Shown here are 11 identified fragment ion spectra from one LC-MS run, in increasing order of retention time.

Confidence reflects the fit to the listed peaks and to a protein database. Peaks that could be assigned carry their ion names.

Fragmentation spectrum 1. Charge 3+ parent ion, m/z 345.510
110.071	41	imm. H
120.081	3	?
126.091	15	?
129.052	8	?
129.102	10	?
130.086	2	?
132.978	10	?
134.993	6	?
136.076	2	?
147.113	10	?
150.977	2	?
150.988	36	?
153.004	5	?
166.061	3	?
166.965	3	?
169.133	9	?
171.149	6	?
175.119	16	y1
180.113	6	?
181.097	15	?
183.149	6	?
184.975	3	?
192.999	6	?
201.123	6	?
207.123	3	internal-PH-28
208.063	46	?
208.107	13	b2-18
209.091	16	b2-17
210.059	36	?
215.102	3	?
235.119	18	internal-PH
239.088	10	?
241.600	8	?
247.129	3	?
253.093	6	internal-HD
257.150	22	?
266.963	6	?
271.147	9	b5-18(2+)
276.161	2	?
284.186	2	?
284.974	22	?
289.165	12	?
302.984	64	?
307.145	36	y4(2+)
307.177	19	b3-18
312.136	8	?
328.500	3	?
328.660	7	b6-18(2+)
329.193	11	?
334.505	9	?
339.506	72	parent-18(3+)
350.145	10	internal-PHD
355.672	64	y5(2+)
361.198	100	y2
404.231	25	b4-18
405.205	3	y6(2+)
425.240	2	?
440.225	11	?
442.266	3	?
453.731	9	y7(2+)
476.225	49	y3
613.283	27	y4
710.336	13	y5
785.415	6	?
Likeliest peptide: QPVPHDWR, 0.99

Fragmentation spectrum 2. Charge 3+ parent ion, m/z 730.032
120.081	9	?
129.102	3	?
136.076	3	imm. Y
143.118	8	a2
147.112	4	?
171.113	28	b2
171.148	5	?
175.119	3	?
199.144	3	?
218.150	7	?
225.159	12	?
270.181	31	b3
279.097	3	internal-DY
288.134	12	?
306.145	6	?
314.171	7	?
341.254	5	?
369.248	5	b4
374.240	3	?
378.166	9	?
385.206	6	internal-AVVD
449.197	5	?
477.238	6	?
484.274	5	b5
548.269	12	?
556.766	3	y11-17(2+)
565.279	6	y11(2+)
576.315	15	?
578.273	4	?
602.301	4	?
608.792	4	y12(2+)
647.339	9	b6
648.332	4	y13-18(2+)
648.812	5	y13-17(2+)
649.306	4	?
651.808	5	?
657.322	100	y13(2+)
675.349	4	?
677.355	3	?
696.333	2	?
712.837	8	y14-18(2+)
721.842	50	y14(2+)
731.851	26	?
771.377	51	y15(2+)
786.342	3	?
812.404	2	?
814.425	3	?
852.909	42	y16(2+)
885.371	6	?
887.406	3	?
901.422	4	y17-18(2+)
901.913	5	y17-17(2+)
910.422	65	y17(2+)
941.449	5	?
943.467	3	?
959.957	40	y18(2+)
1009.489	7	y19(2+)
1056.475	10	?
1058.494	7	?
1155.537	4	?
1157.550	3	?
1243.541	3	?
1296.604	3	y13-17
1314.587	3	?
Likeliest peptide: VAVVDYVEPSPQGTRWGLGGT, 0.90

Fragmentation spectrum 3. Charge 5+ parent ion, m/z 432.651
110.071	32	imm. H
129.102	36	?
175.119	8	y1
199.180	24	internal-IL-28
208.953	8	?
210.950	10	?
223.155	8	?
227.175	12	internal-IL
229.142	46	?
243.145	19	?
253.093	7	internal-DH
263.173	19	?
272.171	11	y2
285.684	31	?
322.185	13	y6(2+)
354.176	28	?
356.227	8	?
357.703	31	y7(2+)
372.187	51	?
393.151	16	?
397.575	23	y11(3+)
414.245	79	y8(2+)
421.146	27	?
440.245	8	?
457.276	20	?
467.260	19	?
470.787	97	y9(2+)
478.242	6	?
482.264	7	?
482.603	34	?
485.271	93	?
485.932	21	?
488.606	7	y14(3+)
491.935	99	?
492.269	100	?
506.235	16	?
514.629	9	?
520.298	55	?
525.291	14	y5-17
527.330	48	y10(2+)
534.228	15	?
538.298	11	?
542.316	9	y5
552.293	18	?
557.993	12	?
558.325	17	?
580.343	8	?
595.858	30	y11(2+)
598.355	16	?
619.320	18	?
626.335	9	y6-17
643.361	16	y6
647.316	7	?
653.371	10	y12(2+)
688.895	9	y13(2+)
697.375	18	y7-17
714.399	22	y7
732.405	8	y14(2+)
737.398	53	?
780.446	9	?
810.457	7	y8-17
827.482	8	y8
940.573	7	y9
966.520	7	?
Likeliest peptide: [+42.0106]-GKEILLSADHIIIATGGRPR, 0.99

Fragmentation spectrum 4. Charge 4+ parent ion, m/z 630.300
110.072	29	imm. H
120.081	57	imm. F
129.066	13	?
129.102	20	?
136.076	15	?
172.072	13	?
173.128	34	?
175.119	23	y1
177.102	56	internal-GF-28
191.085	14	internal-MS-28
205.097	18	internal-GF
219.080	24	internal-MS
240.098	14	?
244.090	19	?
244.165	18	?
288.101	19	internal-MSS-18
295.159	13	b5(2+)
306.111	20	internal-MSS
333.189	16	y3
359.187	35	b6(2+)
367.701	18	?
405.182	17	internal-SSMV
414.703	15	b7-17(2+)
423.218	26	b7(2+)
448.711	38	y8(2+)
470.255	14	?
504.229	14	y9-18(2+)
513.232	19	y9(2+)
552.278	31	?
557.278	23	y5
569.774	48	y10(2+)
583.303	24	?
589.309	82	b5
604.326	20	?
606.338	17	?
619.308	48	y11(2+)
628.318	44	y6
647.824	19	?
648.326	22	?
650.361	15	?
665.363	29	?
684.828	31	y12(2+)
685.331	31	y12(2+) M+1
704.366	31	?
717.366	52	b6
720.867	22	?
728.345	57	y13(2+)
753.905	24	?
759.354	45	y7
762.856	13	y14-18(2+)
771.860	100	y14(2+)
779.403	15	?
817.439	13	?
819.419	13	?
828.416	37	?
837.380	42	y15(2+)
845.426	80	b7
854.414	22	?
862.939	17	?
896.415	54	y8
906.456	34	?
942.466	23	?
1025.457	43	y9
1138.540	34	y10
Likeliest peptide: LRGFDQQMSSMVIEHMASHGTR, 0.99

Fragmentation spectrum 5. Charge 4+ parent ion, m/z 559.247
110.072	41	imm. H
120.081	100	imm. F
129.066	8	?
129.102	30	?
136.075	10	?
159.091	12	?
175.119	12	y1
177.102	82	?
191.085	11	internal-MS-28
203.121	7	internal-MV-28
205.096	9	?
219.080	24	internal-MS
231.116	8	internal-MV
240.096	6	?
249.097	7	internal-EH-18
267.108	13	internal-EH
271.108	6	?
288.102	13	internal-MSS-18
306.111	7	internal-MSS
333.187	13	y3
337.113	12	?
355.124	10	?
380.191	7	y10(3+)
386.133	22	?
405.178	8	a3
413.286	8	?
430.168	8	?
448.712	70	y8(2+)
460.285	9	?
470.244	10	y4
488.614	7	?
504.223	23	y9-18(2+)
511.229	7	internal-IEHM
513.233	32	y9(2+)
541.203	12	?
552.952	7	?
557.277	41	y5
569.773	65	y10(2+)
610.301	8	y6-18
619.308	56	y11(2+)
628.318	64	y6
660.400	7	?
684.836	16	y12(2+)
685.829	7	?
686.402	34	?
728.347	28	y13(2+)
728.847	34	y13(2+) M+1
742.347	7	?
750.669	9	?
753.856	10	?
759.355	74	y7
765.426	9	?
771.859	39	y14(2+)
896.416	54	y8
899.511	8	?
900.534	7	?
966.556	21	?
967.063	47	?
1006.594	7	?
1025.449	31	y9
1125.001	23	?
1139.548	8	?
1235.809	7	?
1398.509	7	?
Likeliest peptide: [+42.0106]-FDQQMSSMVIEHMASHGTR, 0.99

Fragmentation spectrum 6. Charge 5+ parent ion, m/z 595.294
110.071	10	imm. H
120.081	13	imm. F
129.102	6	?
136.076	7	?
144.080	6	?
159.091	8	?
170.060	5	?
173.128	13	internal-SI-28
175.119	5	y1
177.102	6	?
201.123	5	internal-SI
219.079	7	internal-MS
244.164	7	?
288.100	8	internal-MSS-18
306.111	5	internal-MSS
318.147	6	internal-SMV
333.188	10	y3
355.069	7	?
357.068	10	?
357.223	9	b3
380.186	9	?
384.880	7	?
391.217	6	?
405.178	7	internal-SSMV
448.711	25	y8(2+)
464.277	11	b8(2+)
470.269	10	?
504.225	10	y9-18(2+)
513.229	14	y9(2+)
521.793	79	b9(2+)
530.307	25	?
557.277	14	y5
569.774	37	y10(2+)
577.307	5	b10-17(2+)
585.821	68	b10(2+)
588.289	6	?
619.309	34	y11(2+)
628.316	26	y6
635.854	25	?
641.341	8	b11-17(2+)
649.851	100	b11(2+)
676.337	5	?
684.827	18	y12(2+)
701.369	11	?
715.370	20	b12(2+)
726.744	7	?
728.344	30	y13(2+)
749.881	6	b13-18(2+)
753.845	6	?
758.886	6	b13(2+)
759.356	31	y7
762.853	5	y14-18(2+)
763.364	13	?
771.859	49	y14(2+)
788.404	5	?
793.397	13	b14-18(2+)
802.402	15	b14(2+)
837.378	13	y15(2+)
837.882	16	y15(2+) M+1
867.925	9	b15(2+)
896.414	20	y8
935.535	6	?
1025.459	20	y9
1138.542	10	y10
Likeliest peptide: RSIPLRGFDQQMSSMVIEHMASHGTR as its M+1 isotope, 0.90

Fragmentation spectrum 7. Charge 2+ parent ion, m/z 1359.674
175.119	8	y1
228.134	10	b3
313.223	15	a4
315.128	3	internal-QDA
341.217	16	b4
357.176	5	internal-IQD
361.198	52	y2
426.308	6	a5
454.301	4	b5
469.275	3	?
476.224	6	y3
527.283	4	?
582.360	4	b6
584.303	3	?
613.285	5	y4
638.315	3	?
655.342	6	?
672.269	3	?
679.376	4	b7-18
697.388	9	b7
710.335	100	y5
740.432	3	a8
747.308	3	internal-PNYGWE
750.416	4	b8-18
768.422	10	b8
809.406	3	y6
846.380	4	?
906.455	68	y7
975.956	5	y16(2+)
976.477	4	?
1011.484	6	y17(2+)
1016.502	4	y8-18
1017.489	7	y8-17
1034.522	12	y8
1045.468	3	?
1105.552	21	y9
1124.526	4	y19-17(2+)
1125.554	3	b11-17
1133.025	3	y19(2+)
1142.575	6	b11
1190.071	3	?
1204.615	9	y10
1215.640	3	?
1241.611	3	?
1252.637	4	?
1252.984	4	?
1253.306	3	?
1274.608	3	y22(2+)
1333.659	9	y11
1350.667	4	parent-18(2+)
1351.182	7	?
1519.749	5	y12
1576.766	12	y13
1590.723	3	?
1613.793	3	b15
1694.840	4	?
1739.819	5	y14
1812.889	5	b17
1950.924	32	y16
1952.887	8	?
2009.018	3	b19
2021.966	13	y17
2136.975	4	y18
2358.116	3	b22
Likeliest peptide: LGGLIQDAPNYGWEVAQPVPHDWR, 0.99

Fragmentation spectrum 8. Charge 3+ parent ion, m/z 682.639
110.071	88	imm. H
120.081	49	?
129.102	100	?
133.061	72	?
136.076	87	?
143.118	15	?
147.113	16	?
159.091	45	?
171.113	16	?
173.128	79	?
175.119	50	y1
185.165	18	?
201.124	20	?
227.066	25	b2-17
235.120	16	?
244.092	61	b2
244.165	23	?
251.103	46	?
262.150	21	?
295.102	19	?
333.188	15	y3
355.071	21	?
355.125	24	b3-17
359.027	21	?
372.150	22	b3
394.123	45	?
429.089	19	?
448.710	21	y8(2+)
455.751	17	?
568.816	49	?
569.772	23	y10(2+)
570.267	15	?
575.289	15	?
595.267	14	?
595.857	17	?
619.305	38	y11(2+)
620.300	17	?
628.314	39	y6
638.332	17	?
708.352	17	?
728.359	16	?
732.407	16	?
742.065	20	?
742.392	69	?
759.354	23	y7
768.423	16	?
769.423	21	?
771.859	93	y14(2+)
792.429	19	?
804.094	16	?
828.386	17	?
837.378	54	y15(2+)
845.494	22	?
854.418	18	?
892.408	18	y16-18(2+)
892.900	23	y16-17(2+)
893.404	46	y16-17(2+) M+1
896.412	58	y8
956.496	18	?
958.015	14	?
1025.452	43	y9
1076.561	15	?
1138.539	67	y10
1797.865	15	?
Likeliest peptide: DQQMSSMVIEHMASHGTR as its M+1 isotope, 0.90

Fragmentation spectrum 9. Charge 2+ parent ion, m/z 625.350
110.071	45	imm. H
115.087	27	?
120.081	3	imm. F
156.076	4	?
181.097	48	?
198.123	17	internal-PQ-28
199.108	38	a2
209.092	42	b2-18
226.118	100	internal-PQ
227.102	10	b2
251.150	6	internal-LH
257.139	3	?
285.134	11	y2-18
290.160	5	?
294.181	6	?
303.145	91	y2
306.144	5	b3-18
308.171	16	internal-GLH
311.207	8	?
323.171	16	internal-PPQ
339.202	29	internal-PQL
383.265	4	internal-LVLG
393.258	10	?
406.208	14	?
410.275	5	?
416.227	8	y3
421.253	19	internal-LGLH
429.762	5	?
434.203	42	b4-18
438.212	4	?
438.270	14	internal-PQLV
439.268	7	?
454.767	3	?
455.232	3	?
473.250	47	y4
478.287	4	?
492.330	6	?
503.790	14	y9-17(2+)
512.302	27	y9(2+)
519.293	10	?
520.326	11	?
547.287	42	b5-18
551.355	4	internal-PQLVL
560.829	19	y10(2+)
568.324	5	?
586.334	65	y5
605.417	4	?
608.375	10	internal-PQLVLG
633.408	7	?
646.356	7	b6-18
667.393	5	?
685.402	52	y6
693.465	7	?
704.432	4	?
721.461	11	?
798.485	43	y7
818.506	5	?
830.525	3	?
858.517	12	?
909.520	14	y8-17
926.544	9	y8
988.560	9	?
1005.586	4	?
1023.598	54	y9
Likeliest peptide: EPPQLVLGLHF, 0.99

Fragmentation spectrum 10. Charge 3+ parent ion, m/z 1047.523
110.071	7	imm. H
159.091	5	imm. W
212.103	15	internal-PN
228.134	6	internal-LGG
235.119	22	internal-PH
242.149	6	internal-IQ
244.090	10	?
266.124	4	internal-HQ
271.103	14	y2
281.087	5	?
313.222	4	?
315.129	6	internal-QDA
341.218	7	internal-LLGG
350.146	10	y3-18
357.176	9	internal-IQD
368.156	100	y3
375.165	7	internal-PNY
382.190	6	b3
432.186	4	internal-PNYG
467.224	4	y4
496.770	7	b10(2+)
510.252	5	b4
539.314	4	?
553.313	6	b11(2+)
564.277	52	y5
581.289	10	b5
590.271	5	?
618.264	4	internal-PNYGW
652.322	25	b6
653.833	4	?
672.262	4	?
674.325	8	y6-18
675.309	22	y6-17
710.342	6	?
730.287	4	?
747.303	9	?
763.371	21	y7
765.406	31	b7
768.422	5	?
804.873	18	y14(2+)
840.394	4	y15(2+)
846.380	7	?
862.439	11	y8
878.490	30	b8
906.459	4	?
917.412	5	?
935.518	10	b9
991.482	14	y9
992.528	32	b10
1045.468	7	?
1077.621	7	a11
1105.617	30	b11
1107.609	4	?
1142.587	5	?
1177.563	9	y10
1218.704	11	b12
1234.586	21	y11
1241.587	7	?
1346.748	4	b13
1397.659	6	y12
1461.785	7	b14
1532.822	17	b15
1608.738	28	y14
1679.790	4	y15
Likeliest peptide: LMHQAALLGGLIQDAPNYGWEVAQPVPHD, 0.99

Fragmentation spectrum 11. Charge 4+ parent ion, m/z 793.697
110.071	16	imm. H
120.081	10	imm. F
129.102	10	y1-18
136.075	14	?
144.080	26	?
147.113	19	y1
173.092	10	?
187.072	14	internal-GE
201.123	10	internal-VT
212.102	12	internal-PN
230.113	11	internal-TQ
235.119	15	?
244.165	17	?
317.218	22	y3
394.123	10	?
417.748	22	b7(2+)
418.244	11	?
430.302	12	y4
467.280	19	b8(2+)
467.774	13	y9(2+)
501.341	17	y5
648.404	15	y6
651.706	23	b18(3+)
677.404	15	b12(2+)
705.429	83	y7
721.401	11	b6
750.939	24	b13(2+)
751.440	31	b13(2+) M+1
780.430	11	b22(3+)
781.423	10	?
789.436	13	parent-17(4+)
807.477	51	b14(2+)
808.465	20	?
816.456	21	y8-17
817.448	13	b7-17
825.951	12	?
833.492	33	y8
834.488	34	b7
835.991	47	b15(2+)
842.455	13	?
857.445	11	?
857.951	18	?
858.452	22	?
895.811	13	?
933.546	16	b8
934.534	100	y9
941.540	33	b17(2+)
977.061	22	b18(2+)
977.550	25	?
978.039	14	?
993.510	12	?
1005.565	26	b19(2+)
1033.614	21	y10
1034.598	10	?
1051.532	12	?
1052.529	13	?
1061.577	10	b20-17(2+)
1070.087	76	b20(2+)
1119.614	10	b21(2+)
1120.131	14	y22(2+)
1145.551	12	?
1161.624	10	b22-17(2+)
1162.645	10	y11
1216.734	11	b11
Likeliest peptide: LREPPQLVLGLHFLGPNAGEVTQGFALGIK, 0.99

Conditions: Sample species: Homo sapiens. The method of fragmentation was HCD.